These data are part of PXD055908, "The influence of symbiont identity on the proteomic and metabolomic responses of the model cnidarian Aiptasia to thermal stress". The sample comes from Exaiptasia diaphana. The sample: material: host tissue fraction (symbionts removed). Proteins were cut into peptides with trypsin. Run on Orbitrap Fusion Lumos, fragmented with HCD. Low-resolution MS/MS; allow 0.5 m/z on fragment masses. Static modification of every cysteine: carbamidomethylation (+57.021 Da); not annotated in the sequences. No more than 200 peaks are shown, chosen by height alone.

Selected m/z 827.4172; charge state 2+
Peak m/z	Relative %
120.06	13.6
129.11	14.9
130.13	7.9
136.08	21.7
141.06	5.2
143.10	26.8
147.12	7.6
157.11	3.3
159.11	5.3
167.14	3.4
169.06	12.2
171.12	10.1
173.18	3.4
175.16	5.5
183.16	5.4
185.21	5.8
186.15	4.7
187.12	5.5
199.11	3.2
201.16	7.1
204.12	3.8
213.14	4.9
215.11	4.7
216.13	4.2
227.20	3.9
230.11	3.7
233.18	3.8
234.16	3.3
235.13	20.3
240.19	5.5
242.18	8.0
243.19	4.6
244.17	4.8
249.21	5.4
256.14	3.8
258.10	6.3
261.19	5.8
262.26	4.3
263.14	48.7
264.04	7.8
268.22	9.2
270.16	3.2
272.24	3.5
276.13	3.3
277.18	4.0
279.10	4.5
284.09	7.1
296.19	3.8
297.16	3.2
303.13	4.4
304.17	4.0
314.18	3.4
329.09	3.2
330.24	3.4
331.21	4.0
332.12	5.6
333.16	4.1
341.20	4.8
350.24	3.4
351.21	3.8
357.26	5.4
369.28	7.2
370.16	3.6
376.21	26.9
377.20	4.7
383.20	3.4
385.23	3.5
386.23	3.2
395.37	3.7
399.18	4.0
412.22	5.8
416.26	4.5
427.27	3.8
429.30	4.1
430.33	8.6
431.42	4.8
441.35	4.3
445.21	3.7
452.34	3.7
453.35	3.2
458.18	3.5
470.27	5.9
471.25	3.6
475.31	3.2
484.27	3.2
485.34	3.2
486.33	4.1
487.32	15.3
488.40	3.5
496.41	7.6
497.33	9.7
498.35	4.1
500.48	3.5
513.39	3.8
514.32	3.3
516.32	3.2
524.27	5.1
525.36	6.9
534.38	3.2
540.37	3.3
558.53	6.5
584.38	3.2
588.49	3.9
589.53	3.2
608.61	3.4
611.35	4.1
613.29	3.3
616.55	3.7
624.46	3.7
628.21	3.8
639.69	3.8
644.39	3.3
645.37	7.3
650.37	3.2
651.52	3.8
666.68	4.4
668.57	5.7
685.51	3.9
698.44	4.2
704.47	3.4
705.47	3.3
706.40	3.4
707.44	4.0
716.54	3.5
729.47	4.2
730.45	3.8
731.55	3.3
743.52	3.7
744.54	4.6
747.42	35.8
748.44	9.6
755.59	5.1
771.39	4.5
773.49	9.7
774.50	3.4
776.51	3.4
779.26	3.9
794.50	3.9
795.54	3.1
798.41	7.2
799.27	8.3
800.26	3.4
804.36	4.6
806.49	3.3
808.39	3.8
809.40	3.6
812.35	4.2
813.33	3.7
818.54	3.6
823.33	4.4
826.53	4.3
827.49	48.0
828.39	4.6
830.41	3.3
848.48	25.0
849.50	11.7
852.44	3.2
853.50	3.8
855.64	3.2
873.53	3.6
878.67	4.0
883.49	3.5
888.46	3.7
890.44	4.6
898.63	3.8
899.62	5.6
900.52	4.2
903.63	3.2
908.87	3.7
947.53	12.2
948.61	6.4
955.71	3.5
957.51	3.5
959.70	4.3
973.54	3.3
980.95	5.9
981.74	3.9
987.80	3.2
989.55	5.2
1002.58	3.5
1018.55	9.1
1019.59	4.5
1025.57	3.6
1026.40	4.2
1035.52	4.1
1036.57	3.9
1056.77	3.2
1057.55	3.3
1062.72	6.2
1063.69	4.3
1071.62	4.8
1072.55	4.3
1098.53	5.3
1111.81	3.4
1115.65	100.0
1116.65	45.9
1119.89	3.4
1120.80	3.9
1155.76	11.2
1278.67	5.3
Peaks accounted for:
- y1+, 175.16
- y5+, 487.32
- y6+, 650.37
- y7+, 747.42
- y8+, 848.48
- y9+, 947.53
- y10+, 1018.55
- y11+, 1115.65
- y12+, 1278.67
- b2+, 263.14
- b3+, 376.21
- b6+, 707.44
- b7+, 806.49
- y8-H2O+, 830.41
- a2+, 235.13
- immonium F, 120.06
- immonium Y, 136.08
- b3+ isotope, 377.20
- y5+ isotope, 488.40
- y7+ isotope, 748.44
- y8+ isotope, 849.50
- y9+ isotope, 948.61
- y10+ isotope, 1019.59
- y11+ isotope, 1116.65
Candidates: {"DFLYPAVTPYPGTGR": "99%"}
Modifications: none
Calculated monoisotopic mass: 1652.8199 Da
Precursor error: -0.0 ppm
Matched intensity: 34%
Cleavages seen: 10 of 14
Neutral mass: 1652.820 Da
Order not fixed by the main ion series: D1-F2, P11-G14